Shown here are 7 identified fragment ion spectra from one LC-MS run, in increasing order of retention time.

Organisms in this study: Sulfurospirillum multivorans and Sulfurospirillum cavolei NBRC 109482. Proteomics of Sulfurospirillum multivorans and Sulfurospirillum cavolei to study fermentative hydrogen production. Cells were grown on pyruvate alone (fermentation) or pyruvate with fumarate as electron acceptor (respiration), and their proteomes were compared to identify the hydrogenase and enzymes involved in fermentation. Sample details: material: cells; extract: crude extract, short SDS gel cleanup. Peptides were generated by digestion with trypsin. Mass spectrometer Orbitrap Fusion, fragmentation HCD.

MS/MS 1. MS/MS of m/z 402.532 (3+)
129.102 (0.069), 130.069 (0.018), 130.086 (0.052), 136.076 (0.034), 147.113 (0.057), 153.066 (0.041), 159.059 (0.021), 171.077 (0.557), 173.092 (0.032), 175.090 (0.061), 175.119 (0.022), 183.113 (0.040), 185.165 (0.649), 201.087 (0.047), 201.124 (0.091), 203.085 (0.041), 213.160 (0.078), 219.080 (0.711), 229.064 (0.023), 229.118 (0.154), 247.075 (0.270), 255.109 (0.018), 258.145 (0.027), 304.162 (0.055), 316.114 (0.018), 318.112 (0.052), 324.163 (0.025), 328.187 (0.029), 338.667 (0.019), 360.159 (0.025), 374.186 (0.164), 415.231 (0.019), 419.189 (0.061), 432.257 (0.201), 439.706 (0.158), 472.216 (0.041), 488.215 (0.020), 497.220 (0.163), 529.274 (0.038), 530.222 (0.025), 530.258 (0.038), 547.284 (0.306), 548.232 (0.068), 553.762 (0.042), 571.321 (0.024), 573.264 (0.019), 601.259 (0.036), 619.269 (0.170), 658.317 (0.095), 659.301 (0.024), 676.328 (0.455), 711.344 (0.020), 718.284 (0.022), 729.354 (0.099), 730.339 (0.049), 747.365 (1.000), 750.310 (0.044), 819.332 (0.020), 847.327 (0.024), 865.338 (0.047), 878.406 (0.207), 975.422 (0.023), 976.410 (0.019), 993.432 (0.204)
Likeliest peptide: VIDMAEDREK
P(correct): 99%
Calculated mass: 1204.5758 Da; Cleavages seen: 8 of 9; Residues the ladder does not order: R8-E9
Ions assigned: 129.102 is y1-H2O; 130.069 is y2-NH3^2; 130.086 is y1-NH3; 147.113 is y1; 173.092 is int(AE-CO); 175.090 is int(MA-CO); 185.165 is a2; 201.087 is int(AE); 201.124 is int(ID-CO); 203.085 is int(MA); 213.160 is b2; 219.080 is int(DM-CO); 229.118 is int(ID); 247.075 is int(DM); 258.145 is y2-H2O; 316.114 is int(AED); 318.112 is int(DMA); 328.187 is b3; 338.667 is y5^2; 360.159 is int(IDM); 374.186 is y6^2; 415.231 is y3-NH3; 432.257 is y3; 439.706 is y7^2; 472.216 is int(AEDR); 488.215 is y8-H2O^2; 497.220 is y8^2; 529.274 is y4-H2O; 530.222 is int(EDRE); 547.284 is y4; 553.762 is y9^2; 658.317 is y5-H2O; 676.328 is y5; 729.354 is y6-H2O; 730.339 is y6-NH3; 747.365 is y6; 878.406 is y7; 975.422 is y8-H2O; 976.410 is y8-NH3; 993.432 is y8

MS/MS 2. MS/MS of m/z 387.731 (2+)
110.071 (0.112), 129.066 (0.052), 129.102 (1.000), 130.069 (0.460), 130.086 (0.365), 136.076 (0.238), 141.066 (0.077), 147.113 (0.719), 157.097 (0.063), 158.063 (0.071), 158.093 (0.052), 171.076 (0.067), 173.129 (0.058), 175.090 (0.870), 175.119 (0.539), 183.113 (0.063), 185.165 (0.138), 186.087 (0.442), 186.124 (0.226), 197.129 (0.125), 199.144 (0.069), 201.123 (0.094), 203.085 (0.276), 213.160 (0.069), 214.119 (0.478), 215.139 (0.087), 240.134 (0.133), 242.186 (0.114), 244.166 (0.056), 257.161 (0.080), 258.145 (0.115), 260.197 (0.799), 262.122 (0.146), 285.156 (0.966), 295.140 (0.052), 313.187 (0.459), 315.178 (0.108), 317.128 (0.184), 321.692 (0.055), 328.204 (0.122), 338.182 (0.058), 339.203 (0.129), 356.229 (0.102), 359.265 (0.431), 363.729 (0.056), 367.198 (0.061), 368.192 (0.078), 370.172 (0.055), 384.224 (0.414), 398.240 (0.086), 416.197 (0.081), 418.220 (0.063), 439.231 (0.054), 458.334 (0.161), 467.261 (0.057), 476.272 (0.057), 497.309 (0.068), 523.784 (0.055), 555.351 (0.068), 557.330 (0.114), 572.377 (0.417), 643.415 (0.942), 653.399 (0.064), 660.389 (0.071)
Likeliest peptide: MANVVLK
P(correct): 99%
Calculated mass: 773.4469 Da; Cleavages seen: 6 of 6; Residues the ladder does not order: none
Ions assigned: 129.102 is y1-H2O; 130.086 is y1-NH3; 147.113 is y1; 175.090 is a2; 203.085 is b2; 242.186 is y2-H2O; 260.197 is y2; 285.156 is int(ANV); 313.187 is int(NVV); 317.128 is b3; 359.265 is y3; 384.224 is int(ANVV); 416.197 is b4; 458.334 is y4; 555.351 is y5-NH3; 572.377 is y5; 643.415 is y6

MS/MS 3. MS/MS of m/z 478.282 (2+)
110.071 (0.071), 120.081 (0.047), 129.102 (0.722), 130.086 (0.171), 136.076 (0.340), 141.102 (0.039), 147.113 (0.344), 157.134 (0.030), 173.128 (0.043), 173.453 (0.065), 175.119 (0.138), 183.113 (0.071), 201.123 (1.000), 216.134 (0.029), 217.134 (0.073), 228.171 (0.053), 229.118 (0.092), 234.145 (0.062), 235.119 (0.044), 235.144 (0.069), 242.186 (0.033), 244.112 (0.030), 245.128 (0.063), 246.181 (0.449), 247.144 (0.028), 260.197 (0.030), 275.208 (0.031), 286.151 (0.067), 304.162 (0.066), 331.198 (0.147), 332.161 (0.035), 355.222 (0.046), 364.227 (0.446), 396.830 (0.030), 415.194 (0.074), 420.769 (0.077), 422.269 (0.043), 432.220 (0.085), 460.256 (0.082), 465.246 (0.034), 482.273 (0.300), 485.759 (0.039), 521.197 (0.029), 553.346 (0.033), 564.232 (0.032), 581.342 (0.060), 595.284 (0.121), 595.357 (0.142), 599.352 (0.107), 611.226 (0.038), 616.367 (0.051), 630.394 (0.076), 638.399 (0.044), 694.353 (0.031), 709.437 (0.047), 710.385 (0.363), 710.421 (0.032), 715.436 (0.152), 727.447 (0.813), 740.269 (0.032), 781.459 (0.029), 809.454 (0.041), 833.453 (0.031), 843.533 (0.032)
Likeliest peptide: DLPLRDVK
P(correct): 95%
Calculated mass: 954.5498 Da; Cleavages seen: 6 of 7; Residues the ladder does not order: L4-R5
Ions assigned: 129.102 is y1-H2O; 130.086 is y1-NH3; 147.113 is y1; 201.123 is a2; 228.171 is y2-H2O; 229.118 is b2; 246.181 is y2; 355.222 is y6-H2O^2; 364.227 is y6^2; 420.769 is y7^2; 482.273 is int(PLRD); 581.342 is int(PLRDV); 595.357 is b5; 630.394 is y5; 709.437 is y6-H2O; 710.385 is b6; 710.421 is y6-NH3; 727.447 is y6; 781.459 is a7; 809.454 is b7

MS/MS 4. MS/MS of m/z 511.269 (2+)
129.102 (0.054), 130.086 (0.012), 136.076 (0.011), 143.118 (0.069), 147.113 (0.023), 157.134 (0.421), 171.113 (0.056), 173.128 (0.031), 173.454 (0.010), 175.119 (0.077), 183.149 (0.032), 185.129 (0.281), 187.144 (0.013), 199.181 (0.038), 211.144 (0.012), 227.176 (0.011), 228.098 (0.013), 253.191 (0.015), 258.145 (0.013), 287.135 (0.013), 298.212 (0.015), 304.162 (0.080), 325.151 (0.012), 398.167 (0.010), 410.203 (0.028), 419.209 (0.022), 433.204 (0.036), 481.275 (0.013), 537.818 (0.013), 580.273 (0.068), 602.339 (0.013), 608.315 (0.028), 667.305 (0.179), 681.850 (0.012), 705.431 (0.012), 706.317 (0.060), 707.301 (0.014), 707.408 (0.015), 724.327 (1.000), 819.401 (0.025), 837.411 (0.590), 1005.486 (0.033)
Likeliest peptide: ALIGSFEER
P(correct): 99%
Calculated mass: 1020.5240 Da; Cleavages seen: 7 of 8; Residues the ladder does not order: A1-L2
Ions assigned: 143.118 is int(IG-CO); 157.134 is a2; 171.113 is int(IG); 175.119 is y1; 185.129 is b2; 199.181 is int(LI-CO); 227.176 is int(LI); 258.145 is int(IGS); 287.135 is y2-NH3; 298.212 is b3; 304.162 is y2; 325.151 is y5-H2O^2; 410.203 is y7-H2O^2; 419.209 is y7^2; 433.204 is y3; 580.273 is y4; 667.305 is y5; 706.317 is y6-H2O; 707.301 is y6-NH3; 724.327 is y6; 819.401 is y7-H2O; 837.411 is y7

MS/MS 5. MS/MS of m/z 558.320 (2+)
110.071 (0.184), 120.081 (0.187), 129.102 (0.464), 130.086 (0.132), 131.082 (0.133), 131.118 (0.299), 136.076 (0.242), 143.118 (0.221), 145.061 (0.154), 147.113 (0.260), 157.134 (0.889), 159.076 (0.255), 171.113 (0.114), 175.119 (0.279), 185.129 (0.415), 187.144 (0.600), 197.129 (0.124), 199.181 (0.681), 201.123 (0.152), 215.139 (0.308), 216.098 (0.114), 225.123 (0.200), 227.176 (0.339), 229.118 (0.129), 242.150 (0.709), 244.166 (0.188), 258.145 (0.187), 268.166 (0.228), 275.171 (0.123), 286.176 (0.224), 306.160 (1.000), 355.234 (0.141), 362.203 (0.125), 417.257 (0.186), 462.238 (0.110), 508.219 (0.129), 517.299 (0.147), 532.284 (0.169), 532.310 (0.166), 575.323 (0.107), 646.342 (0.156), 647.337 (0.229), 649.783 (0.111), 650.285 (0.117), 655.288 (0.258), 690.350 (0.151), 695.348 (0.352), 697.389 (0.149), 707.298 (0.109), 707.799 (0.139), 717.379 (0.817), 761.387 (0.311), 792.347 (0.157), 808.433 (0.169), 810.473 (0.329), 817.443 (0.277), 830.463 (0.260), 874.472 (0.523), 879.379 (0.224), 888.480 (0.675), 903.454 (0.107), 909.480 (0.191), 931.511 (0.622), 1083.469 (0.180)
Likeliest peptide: AITIAELEQK
P(correct): 99%
Calculated mass: 1114.6234 Da; Cleavages seen: 7 of 9; Residues the ladder does not order: A1-I2, L7-E8
Ions assigned: 129.102 is y1-H2O; 130.086 is y1-NH3; 147.113 is y1; 157.134 is a2; 185.129 is b2; 258.145 is y2-NH3; 268.166 is b3-H2O; 275.171 is y2; 286.176 is b3; 517.299 is y4; 646.342 is y5; 717.379 is y6; 830.463 is y7; 931.511 is y8
Probable second peptide in the scan: SGLDSQGFSHFSDMR (3+, m/z 557.58): 145.061 is b2; 175.119 is y1; 306.160 is y2; 508.219 is y4; 655.288 is y5; 792.347 is y6; 879.379 is y7; 1083.469 is y9

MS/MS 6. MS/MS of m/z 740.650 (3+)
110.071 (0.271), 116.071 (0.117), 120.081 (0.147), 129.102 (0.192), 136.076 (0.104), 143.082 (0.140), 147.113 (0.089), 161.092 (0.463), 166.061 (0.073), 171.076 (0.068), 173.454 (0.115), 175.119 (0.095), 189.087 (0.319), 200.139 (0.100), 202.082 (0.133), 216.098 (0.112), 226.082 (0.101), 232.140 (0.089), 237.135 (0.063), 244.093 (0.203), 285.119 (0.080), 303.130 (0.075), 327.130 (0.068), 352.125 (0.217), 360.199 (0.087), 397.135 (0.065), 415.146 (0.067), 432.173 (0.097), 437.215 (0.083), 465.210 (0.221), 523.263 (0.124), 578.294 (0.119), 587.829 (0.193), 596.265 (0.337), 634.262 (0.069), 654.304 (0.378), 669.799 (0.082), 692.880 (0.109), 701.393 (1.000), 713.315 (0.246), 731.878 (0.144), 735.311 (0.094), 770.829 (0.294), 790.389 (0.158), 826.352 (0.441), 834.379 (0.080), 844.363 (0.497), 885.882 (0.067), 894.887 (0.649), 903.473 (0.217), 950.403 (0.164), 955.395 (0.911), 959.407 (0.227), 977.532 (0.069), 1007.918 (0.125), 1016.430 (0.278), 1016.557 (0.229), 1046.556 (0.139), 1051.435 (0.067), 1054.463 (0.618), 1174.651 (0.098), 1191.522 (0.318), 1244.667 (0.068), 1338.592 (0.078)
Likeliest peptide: TSNETFDSFHVEGDMYQGR
P(correct): 99%
Calculated mass: 2218.9226 Da; Cleavages seen: 16 of 18; Residues the ladder does not order: T1-S2, G13-D14
Ions assigned: 110.071 is H immonium; 120.081 is F immonium; 136.076 is Y immonium; 161.092 is a2; 171.076 is b2-H2O; 175.119 is y1; 189.087 is b2; 202.082 is int(SN); 216.098 is int(NE-CO); 226.082 is int(NE-H2O); 232.140 is y2; 237.135 is int(HV); 244.093 is int(NE); 285.119 is b3-H2O; 303.130 is b3; 360.199 is y3; 415.146 is b4-NH3; 432.173 is b4; 523.263 is y4; 596.265 is y10^2; 654.304 is y5; 669.799 is y11^2; 713.315 is y12^2; 770.829 is y13^2; 826.352 is y7; 844.363 is y14^2; 885.882 is y15-H2O^2; 894.887 is y15^2; 950.403 is y16-H2O^2; 955.395 is y8; 959.407 is y16^2; 1007.918 is y17-NH3^2; 1016.430 is y17^2; 1051.435 is y18-NH3^2; 1054.463 is y9; 1191.522 is y10; 1338.592 is y11

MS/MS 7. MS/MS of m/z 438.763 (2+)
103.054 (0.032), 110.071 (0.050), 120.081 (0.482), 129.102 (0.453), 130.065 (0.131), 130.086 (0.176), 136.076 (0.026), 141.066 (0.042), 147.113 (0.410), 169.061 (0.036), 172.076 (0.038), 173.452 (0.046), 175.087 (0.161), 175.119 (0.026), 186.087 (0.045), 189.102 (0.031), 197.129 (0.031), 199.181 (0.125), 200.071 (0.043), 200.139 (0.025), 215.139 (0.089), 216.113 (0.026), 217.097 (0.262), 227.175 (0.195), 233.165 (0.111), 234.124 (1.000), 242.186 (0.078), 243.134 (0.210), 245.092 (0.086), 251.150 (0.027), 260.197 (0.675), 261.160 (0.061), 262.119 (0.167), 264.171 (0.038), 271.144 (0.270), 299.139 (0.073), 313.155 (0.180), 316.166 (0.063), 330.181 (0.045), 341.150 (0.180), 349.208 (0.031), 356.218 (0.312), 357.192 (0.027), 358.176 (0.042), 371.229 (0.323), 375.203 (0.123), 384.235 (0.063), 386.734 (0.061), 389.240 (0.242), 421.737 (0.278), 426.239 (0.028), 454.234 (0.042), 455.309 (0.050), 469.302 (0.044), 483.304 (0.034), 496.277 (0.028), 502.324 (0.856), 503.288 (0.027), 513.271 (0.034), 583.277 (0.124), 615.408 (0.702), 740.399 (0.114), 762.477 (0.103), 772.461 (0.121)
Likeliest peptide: NFLLELK
P(correct): 99%
Calculated mass: 875.5117 Da; Cleavages seen: 6 of 6; Residues the ladder does not order: none
Ions assigned: 120.081 is F immonium; 129.102 is y1-H2O; 130.086 is y1-NH3; 147.113 is y1; 199.181 is int(LL-CO); 215.139 is int(LE-CO); 227.175 is int(LL); 233.165 is int(FL-CO); 234.124 is a2; 242.186 is y2-H2O; 243.134 is int(LE); 245.092 is b2-NH3; 260.197 is y2; 261.160 is int(FL); 262.119 is b2; 356.218 is int(LLE); 357.192 is b3-H2O; 358.176 is b3-NH3; 371.229 is y3-H2O; 375.203 is b3; 389.240 is y3; 469.302 is int(LLEL); 502.324 is y4; 503.288 is int(FLLE); 615.408 is y5; 762.477 is y6